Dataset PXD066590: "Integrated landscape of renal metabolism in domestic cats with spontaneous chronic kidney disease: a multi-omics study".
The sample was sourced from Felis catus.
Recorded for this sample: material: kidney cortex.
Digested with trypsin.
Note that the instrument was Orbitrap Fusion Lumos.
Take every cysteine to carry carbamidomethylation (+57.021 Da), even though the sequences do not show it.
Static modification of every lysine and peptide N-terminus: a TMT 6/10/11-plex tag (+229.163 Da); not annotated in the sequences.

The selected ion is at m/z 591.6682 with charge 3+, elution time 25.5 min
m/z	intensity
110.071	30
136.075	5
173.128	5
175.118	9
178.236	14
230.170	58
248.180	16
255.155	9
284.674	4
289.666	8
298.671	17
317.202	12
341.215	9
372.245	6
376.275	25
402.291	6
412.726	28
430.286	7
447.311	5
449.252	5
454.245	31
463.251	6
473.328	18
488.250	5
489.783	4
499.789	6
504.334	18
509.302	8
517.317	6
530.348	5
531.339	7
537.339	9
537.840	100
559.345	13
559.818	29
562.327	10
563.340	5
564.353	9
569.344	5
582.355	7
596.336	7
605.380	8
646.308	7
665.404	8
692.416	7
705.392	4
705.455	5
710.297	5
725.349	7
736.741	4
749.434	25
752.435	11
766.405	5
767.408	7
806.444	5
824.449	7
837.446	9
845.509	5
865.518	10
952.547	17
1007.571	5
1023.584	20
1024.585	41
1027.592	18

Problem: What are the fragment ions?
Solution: 230.170 (cleaved tag) | 454.245 (b7-H2O^2+) | 110.071 (Imm-H) | 412.726 (b6^2+) | 376.275 (y1) | 749.434 (y6) | 504.334 (y3) | 298.671 (b4^2+) | 255.155 (b3^2+) | 605.380 (y4) | 289.666 (b4-H2O^2+) | 509.302 (b3) | 596.336 (b4) | 824.449 (b6) | 430.286 (y2-NH3) | 692.416 (y5) | 463.251 (b7^2+) | 372.245 (b2) | 447.311 (y2)

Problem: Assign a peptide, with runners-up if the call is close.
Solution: AAHSIDTVGSTGAK (confidence 0.99)

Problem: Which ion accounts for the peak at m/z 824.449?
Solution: The peak at m/z 824.449 is the ion b6, which here means the first 6 residues (AAHSID), charge 1+.

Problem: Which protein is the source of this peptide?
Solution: Acyl-CoA dehydrogenase family member 11 (ACAD11, A0ABI8A4X9), residues 692 to 705.